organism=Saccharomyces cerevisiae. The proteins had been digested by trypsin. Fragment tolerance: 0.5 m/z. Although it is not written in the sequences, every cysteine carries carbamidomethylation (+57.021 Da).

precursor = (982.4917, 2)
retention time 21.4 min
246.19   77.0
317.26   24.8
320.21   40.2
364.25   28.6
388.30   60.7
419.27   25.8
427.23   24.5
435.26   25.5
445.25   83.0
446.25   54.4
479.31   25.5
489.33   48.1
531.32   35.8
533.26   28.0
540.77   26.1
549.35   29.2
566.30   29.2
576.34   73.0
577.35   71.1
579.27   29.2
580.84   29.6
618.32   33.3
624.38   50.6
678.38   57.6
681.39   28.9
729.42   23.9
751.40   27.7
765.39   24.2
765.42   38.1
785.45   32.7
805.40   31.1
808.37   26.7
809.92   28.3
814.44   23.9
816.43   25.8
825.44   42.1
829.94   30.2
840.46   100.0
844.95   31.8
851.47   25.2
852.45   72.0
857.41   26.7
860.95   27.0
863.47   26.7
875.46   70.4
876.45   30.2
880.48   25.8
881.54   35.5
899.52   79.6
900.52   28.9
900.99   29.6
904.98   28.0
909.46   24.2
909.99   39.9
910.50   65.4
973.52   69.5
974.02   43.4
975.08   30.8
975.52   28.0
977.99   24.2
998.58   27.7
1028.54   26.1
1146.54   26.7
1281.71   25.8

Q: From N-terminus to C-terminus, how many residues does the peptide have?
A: It has 19 residues.

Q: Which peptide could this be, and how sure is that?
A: LFATSGTADFLSEHGIAVQ
How sure: secure, 99%

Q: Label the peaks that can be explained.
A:
- y8, 840.46
- y2, 246.19
- y17^2, 852.45
- parent-H2O^2, 973.52
- b7, 678.38
- y6, 624.38
- a6, 549.35
- y3, 317.26
- b18^2, 909.46

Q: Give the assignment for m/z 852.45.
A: The ion y17^2 gives the peak at m/z 852.45; it corresponds to the last 17 residues (ATSGTADFLSEHGIAVQ), charge 2+.

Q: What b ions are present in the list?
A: b7 and b18.